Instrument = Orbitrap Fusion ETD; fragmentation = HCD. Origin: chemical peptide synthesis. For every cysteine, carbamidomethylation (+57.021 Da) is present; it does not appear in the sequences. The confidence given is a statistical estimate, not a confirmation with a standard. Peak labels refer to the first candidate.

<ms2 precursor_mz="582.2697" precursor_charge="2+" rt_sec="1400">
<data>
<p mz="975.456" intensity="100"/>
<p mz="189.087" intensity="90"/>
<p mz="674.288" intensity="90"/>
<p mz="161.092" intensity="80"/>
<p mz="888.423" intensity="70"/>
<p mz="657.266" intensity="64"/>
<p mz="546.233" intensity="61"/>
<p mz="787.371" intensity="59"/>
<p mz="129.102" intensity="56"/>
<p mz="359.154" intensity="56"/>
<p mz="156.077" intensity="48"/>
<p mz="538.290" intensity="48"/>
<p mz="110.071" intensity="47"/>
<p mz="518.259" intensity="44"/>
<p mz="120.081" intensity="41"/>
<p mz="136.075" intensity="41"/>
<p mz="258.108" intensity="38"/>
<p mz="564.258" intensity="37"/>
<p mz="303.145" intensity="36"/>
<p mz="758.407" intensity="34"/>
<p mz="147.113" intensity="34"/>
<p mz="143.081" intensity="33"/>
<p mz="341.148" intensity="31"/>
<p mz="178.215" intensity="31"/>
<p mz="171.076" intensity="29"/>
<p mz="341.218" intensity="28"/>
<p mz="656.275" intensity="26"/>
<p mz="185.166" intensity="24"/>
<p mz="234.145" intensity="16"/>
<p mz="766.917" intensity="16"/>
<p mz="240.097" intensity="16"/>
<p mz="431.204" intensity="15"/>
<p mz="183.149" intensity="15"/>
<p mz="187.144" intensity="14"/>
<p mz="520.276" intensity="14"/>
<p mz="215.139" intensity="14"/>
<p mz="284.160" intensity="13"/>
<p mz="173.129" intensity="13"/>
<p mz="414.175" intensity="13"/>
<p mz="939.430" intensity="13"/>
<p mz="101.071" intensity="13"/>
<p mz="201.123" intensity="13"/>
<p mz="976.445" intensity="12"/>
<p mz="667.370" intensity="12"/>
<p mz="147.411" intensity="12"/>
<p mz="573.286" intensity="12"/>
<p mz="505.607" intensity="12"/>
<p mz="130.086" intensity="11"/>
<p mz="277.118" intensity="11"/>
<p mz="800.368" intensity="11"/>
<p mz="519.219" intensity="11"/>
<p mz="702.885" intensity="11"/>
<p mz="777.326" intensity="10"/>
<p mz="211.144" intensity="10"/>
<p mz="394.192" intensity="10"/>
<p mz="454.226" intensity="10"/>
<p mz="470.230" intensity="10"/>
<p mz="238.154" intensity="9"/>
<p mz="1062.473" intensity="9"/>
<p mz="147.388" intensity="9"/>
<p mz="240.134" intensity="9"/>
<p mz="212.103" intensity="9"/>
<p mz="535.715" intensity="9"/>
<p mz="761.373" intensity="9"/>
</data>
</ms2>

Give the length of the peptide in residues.
Its length is 10 residues.

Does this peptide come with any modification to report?
No reportable modification.

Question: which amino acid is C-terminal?
H, that is, histidine.

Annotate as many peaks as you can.
* 156.077 = y1 +H
* 303.145 = y2 +F
* 431.204 = y3 +Q
* 546.233 = y4 +D
* 674.288 = y5 +Q
* 787.371 = y6 +I
* 394.192 = y6²⁺
* 888.423 = y7 +T
* 975.456 = y8 +S
* 1062.473 = y9 +S
* 189.087 = b2 +TS
* 414.175 = y3-NH3
* 656.275 = y5-H2O
* 657.266 = y5-NH3
* 171.076 = b2-H2O
* 258.108 = b3-H2O
* 359.154 = b4-H2O
* 161.092 = a2
* 187.144 = internal TI-CO
* 215.139 = internal TI
* 519.219 = internal QDQF
* 101.071 = Imm-Q
* 110.071 = Imm-H
* 120.081 = Imm-F
* 976.445 = y8 13C

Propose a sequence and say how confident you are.
TSSTIQDQFH (prob. 99%)